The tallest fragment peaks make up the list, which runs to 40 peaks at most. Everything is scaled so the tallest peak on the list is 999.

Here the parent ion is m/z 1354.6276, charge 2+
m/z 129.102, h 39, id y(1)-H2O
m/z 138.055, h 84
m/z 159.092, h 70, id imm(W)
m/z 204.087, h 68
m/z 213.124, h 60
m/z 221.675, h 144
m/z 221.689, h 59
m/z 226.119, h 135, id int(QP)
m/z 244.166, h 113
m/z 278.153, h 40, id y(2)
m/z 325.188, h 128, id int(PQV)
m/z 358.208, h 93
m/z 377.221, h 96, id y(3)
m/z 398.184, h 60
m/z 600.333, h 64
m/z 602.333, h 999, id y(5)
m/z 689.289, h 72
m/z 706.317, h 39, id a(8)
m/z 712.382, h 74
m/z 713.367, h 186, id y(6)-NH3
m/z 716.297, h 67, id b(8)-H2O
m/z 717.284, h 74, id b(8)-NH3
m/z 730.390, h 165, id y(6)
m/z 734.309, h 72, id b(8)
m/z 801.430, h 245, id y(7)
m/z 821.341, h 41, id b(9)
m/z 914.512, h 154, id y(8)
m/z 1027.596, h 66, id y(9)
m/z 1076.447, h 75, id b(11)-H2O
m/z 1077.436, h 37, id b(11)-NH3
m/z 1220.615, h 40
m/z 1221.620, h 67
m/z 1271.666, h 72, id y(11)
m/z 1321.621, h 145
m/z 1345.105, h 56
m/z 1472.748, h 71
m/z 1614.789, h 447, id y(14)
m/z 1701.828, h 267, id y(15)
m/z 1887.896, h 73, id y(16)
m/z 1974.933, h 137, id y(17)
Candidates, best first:
#1 FNGSDGGVSWSPMDDELLAQPQVMK (confidence 90%)
Calculated mass: 2707.2258 Da
Precursor error: +5.5 ppm
Intensity explained: 75%
Neutral mass: 2707.241 Da
Residues the ladder does not order: F1-V8, P12-D14, D15-E16, P21-Q22, M24-K25

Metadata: Source species: Homo sapiens. The peptides result from digestion with trypsin. Fragmentation | HCD.